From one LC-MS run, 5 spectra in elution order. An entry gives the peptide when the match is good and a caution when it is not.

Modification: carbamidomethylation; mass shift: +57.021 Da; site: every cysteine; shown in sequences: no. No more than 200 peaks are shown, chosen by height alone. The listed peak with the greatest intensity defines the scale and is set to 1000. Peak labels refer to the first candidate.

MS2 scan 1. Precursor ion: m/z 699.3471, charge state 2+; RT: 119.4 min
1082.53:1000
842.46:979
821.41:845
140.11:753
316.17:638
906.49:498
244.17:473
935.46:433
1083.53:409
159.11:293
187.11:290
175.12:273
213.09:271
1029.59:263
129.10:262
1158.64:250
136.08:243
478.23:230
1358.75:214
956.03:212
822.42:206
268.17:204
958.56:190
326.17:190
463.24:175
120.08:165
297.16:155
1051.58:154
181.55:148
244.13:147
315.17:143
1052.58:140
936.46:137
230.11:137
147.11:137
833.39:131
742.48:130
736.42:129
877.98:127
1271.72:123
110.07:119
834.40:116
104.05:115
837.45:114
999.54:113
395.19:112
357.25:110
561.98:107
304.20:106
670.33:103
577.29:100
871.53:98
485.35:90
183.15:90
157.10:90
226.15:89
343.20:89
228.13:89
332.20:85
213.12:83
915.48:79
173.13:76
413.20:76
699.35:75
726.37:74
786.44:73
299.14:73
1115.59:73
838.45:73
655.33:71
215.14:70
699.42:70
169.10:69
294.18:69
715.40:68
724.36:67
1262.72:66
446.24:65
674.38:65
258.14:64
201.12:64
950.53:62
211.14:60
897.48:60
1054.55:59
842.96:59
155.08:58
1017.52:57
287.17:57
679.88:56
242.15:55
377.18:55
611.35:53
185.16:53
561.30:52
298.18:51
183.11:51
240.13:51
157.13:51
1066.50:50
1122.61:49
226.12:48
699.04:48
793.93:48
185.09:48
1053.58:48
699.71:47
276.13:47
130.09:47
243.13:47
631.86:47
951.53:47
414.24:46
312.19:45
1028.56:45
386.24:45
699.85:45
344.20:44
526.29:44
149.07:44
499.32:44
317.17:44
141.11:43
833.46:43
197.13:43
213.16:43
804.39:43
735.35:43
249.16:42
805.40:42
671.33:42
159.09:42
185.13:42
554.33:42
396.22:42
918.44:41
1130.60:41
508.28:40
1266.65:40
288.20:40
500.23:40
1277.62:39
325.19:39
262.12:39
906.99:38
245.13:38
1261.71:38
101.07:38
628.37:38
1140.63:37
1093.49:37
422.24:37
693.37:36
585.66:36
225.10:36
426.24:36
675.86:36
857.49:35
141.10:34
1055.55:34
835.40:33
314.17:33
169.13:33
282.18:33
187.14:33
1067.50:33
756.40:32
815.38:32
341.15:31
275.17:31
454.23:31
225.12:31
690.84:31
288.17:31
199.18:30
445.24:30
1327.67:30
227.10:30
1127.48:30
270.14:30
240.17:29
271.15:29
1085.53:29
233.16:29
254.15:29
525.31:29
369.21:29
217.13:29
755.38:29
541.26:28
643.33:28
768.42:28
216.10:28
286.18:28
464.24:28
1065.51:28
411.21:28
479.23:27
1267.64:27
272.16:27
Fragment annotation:
175.12 → y1
377.18 → y3
478.23 → y4
724.36 → y6
935.46 → y8
1082.53 → y9
1266.65 → y10
316.17 → b2
463.24 → b3
918.44 → y8-NH3
299.14 → b2-NH3
690.84 → precursor-NH3++
699.35 → precursor++
344.20 → int PFV
445.24 → int PFVT
446.24 → int K(+56.03)FN
104.05 → imm. M
120.08 → imm. F
317.17 → b2 M+1
464.24 → b3 M+1
479.23 → y4 M+1
699.85 → precursor++ M+1
936.46 → y8 M+1
1083.53 → y9 M+1
1267.64 → y10 M+1
Sequence: MK(+56.03)FNPFVTSDR (good)
Elemental formula: C63H96N16O18S | Order taken from the database: N4-P5, F6-V7, S9-D10

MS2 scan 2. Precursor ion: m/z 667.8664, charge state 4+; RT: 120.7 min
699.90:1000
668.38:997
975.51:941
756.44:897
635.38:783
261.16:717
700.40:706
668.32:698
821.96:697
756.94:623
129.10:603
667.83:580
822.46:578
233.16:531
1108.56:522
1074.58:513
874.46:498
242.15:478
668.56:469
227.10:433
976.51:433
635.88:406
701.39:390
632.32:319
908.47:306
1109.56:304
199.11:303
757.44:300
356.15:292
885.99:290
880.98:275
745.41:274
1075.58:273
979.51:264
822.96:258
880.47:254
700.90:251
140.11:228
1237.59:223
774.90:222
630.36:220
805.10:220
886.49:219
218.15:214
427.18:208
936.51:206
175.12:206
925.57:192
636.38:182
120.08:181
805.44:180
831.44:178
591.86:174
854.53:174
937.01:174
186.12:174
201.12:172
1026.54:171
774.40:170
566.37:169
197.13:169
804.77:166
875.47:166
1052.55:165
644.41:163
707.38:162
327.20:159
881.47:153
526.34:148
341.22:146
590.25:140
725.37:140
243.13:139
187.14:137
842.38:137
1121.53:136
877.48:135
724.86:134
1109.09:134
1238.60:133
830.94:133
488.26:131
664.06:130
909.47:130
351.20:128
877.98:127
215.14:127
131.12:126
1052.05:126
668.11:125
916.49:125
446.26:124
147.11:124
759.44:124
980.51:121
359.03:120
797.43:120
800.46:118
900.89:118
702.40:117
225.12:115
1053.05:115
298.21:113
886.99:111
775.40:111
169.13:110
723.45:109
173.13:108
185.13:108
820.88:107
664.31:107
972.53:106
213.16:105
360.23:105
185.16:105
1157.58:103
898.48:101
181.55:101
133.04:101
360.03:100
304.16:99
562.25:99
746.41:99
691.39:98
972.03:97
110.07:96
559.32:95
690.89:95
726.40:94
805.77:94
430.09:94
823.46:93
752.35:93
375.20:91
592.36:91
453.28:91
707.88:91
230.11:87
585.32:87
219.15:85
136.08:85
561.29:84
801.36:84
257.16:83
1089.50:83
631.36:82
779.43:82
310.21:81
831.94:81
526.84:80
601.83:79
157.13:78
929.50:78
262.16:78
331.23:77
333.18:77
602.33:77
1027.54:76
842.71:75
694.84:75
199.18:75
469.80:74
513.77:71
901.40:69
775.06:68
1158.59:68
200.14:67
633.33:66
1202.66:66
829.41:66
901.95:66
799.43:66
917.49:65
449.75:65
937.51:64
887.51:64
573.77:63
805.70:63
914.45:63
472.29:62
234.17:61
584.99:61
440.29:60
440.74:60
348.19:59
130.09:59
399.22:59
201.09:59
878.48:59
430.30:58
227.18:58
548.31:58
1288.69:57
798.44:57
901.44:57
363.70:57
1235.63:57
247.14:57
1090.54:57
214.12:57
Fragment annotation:
175.12 → y1
469.80 → y7++
526.34 → y8++
591.86 → y9++
635.38 → y10++
699.90 → y11++
756.44 → y12++
821.96 → y13++
548.31 → y13+++
885.99 → y14++
936.51 → y15++
972.03 → y16++
1052.05 → y17++
804.77 → y20+++
257.16 → b3
453.28 → b5
566.37 → b6
726.40 → b7
363.70 → b7++
797.43 → b8
399.22 → b8++
898.48 → b9
449.75 → b9++
1026.54 → b10
513.77 → b10++
1157.58 → b11
690.89 → y11-H2O++
877.48 → y14-NH3++
120.08 → b3-H2O++
779.43 → b8-H2O
880.47 → b9-H2O
440.74 → b9-H2O++
310.21 → int PVI
133.04 → imm. C(cam)
526.84 → y8++ M+1
592.36 → y9++ M+1
635.88 → y10++ M+1
636.38 → y10++ M+2
691.39 → y11-H2O++ M+1
700.40 → y11++ M+1
700.90 → y11++ M+2
756.94 → y12++ M+1
757.44 → y12++ M+2
798.44 → b8 M+1
805.10 → y20+++ M+1
805.44 → y20+++ M+2
805.77 → y20+++ M+3
822.46 → y13++ M+1
822.96 → y13++ M+2
823.46 → y13++ M+3
877.98 → y14-NH3++ M+1
878.48 → y14-NH3++ M+2
881.47 → b9-H2O M+1
886.49 → y14++ M+1
886.99 → y14++ M+2
937.01 → y15++ M+1
937.51 → y15++ M+2
972.53 → y16++ M+1
1027.54 → b10 M+1
1052.55 → y17++ M+1
1053.05 → y17++ M+2
Sequence: AGKPVICATQMLESMIK(+56.03)KPRPTR (tentative) / AGKPVICATQMLESMIKK(+56.03)PRPTR (speculative)
Protein match: Pyruvate kinase PKM (PKM, P14618)

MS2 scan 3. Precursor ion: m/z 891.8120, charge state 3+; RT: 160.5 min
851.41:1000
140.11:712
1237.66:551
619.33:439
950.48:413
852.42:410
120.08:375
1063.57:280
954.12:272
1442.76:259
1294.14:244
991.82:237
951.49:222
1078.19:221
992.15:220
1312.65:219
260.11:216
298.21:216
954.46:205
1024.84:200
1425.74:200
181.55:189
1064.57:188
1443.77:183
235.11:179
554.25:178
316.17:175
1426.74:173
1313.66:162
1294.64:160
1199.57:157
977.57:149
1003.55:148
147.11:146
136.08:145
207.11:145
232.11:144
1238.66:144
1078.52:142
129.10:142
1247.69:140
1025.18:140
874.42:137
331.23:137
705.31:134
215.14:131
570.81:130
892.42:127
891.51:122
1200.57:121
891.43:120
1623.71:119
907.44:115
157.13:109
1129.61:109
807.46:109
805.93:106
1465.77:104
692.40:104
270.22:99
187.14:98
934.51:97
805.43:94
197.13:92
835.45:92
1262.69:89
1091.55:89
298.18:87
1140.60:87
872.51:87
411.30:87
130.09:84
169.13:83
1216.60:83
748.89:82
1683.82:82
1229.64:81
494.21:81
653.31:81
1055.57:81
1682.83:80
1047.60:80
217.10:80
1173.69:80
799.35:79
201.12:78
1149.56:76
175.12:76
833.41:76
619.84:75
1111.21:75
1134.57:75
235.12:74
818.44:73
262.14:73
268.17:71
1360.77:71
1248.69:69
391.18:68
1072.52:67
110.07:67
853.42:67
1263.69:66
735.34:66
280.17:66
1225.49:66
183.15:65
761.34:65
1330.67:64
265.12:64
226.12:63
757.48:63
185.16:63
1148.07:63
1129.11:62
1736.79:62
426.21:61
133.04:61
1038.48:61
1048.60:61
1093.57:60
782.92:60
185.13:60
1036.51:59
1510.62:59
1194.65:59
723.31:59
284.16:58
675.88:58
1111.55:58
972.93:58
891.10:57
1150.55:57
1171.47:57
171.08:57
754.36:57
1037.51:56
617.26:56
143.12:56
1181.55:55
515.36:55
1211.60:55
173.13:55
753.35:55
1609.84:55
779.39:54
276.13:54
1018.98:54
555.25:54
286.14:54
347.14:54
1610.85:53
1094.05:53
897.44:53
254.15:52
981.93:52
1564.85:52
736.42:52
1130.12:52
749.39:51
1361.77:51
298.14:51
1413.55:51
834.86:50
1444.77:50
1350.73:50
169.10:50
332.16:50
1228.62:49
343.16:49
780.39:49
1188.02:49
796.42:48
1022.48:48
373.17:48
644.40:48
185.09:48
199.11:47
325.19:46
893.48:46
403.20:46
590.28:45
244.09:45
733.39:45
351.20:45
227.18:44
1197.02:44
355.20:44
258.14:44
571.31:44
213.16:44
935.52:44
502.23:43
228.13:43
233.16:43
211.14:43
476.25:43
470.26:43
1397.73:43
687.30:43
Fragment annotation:
147.11 → y1
262.14 → y2
391.18 → y3
554.25 → y4
653.31 → y5
754.36 → y6
851.41 → y7
426.21 → y7++
950.48 → y8
1063.57 → y9
1247.69 → y10
1360.77 → y11
1129.11 → y19++
1229.64 → y21++
215.14 → b2
1036.51 → b10
1199.57 → b11
1312.65 → b12
1425.74 → b13
1609.84 → b14
805.43 → b14++
129.10 → y1-H2O
130.09 → y1-NH3
373.17 → y3-H2O
833.41 → y7-H2O
197.13 → b2-H2O
284.16 → b3-H2O
1181.55 → b11-H2O
796.42 → b14-H2O++
187.14 → a2
1397.73 → a13
280.17 → int VPT-H2O
298.18 → int VPT
325.19 → int NPL
411.30 → int ILK(+56.03)
590.28 → int PTVYE
705.31 → int PTVYED
110.07 → imm. H
136.08 → imm. Y
555.25 → y4 M+1
805.93 → b14++ M+1
852.42 → y7 M+1
853.42 → y7 M+2
951.49 → y8 M+1
1037.51 → b10 M+1
1064.57 → y9 M+1
1129.61 → y19++ M+1
1130.12 → y19++ M+2
1200.57 → b11 M+1
1248.69 → y10 M+1
1313.66 → b12 M+1
1361.77 → y11 M+1
1426.74 → b13 M+1
1610.85 → b14 M+1
Sequence: LTSNPLASHDYILK(+56.03)IVPTVYEDK at M+1 (good)
Elemental formula: C123H194N28O38 | Protein match: Endoplasmic reticulum-Golgi intermediate compartment protein 1 (ERGIC1, Q969X5) | Order taken from the database: L1-T2, S3-N4, P5-D10

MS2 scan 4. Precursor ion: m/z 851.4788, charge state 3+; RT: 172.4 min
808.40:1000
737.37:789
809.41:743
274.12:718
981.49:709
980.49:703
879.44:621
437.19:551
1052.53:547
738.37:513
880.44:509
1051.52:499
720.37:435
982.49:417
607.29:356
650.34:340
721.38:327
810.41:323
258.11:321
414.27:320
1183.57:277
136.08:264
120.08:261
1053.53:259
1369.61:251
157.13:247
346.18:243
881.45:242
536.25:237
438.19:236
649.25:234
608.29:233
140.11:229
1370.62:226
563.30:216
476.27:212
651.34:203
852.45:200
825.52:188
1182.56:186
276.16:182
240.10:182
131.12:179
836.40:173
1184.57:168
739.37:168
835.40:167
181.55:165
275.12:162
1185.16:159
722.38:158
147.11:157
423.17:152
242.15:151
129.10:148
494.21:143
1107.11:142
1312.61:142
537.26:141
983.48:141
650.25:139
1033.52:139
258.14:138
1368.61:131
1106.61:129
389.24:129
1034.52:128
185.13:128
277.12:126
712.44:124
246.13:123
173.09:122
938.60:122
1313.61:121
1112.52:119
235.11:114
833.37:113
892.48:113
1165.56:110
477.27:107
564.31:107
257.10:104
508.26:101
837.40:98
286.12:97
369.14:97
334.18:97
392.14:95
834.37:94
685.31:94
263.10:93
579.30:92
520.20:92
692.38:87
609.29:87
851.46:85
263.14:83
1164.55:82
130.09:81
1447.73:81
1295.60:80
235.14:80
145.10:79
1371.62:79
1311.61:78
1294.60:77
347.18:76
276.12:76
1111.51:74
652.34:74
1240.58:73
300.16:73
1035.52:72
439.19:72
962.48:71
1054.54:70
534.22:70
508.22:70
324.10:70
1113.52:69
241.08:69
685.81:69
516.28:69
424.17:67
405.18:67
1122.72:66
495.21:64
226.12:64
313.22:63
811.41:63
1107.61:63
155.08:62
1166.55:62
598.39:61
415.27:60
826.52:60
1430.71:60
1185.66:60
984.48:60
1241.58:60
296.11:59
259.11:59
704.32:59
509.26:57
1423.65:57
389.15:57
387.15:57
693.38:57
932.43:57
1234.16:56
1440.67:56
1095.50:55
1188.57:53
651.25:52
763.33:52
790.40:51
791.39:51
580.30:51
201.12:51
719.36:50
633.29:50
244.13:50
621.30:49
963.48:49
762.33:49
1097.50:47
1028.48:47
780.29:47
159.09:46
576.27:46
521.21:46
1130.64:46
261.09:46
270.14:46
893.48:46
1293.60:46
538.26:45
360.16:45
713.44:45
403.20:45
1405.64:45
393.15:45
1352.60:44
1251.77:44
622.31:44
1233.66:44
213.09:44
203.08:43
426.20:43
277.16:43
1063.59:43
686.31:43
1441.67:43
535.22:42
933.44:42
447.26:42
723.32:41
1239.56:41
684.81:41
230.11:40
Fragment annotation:
147.11 → y1
414.27 → y4
598.39 → y5
712.44 → y6
825.52 → y7
938.60 → y8
1122.72 → y9
1251.77 → y10
1106.61 → y18++
185.13 → b2
242.15 → b3
1188.57 → b11
1430.71 → b13
129.10 → y1-H2O
130.09 → y1-NH3
157.13 → a2
120.08 → imm. F
415.27 → y4 M+1
713.44 → y6 M+1
826.52 → y7 M+1
1107.11 → y18++ M+1
1107.61 → y18++ M+2
Sequence: ALGVSNFSHFQIEK(+56.03)LLNK(+56.03)PGLK (tentative)

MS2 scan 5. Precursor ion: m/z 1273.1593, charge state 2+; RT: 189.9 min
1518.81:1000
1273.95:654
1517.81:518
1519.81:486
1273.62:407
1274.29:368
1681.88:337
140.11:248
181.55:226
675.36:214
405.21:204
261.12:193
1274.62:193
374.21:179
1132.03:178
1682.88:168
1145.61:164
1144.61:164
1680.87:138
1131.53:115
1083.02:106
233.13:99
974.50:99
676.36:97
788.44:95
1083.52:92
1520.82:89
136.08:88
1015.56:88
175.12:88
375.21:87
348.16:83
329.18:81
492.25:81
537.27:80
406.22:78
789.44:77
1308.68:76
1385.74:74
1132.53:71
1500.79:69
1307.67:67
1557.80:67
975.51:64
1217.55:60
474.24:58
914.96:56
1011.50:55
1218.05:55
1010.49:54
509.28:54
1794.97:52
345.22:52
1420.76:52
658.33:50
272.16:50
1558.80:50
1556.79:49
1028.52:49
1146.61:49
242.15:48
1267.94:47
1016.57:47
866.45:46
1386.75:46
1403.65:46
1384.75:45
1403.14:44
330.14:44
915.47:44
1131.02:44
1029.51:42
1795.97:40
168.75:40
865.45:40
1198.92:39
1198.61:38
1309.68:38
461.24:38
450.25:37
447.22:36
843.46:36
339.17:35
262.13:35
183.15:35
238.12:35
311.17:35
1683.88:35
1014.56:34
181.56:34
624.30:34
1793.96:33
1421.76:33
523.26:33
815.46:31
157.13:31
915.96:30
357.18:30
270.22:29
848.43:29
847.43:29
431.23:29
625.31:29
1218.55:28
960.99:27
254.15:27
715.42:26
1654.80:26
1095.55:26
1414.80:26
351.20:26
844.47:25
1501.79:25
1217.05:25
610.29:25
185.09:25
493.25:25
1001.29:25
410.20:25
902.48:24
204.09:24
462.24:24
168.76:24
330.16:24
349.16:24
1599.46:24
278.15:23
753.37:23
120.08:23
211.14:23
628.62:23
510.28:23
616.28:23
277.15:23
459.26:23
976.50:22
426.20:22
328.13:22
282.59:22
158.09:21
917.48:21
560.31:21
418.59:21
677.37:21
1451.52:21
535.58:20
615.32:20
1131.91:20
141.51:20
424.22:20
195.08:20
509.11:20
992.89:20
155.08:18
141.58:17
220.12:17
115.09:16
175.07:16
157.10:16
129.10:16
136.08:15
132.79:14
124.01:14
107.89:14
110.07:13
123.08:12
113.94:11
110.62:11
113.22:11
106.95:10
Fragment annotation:
175.12 → y1
450.25 → y4
675.36 → y6
788.44 → y7
917.48 → y8
974.50 → y9
1144.61 → y11
1307.67 → y12
1420.76 → y13
1517.81 → y14
1680.87 → y15
1793.96 → y16
405.21 → b3
492.25 → b4
865.45 → b7
1028.52 → b8
158.09 → y1-NH3
658.33 → y6-NH3
1500.79 → y14-NH3
474.24 → b4-H2O
847.43 → b7-H2O
848.43 → b7-NH3
1010.49 → b8-H2O
311.17 → int GK(+56.03)S-H2O
329.18 → int GK(+56.03)S
330.14 → int SPY-H2O
348.16 → int SPY
357.18 → int GLGE
374.21 → int PYL
431.23 → int PLYG
461.24 → int SPYL
537.27 → int PYLY
120.08 → imm. F
136.08 → imm. Y
349.16 → int SPY M+1
375.21 → int PYL M+1
406.22 → b3 M+1
462.24 → int SPYL M+1
493.25 → b4 M+1
676.36 → y6 M+1
677.37 → y6 M+2
789.44 → y7 M+1
975.51 → y9 M+1
1011.50 → b8-H2O M+1
1029.51 → b8 M+1
1145.61 → y11 M+1
1146.61 → y11 M+2
1308.68 → y12 M+1
1309.68 → y12 M+2
1421.76 → y13 M+1
1501.79 → y14-NH3 M+1
1794.97 → y16 M+1
1795.97 → y16 M+2
Sequence: YGK(+56.03)SPYLYPLYGLGELPQGFAR (good)
Elemental formula: C123H177N27O32 | Order taken from the database: Y1-K3, P5-Y6, G12-L13, P17-Q18, G19-A21

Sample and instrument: The study's record names Escherichia coli and Homo sapiens. Recorded for this sample: strain: A549; material: cells; treatment: 4% formaldehyde fixation; dose: 1 mM labeling reagent; time: 30 min labeling; medium: Ham's F-12K with 10% FBS. Digestion of the proteins employed trypsin. MS2 spectra: HCD, acquired on Orbitrap Eclipse.